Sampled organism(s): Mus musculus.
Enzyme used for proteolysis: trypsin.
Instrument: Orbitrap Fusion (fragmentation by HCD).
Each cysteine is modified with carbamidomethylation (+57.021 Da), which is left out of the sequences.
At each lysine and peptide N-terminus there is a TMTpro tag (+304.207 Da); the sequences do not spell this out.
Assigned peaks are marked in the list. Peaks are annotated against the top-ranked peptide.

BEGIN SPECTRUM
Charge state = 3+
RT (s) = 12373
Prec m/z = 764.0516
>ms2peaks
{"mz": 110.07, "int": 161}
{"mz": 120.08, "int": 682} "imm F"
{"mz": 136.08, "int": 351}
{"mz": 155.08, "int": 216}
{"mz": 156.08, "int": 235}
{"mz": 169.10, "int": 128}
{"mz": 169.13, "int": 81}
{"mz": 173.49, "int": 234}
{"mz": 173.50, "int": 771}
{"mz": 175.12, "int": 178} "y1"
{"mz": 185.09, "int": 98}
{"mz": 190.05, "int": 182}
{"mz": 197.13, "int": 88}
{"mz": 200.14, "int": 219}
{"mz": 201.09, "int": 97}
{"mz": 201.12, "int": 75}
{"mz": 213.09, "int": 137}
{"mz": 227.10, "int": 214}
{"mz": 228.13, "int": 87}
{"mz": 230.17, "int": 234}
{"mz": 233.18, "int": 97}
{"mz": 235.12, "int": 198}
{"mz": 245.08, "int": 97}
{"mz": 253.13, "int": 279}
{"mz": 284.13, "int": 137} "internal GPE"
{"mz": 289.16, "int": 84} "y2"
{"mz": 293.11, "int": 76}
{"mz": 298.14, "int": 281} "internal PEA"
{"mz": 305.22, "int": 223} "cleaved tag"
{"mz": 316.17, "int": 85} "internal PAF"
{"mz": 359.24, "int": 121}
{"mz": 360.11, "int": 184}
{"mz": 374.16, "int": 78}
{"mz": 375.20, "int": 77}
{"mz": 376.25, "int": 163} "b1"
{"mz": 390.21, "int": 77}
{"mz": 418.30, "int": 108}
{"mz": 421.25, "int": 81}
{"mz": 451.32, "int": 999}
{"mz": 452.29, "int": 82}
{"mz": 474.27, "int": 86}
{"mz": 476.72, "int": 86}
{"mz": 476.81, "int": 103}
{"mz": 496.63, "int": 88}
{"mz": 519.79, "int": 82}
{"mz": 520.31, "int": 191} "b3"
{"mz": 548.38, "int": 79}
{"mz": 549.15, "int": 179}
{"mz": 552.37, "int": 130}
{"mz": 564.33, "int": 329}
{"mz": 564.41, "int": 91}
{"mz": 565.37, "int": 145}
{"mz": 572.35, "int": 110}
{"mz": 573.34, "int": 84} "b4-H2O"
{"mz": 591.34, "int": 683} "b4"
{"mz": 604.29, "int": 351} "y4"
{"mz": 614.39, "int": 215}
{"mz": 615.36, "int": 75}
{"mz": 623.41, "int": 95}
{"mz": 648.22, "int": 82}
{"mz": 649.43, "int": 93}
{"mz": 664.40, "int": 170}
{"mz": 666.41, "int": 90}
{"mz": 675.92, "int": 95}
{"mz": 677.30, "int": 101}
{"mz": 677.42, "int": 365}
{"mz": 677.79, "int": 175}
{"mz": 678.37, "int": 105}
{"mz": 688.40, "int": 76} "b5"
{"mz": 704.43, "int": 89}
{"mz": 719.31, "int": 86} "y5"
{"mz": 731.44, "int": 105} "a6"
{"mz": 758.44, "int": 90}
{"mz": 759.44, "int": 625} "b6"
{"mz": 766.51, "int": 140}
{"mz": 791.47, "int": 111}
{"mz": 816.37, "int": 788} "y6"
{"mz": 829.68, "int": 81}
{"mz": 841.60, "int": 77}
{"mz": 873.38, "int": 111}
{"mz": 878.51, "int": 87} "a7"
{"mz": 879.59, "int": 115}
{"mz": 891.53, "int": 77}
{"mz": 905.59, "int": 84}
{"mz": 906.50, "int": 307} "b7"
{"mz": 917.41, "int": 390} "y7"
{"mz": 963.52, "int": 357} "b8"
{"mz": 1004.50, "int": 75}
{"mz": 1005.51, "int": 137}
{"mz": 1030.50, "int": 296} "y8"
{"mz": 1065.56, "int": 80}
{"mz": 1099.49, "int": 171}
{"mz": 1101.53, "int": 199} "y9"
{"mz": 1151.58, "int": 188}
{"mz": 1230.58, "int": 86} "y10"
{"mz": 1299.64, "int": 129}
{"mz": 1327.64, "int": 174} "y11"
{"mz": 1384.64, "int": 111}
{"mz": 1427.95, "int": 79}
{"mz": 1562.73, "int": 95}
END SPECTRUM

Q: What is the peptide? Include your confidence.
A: AGSAPAFGPEALTPDWENR - 99%

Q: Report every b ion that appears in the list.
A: b1, b3, b4, b5, b6, b7 and b8.

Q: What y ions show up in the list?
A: y1, y2, y4, y5, y6, y7, y8, y9, y10 and y11.

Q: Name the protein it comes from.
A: Proteasome subunit beta type-6 (Psmb6, Q60692), residues 10 to 28.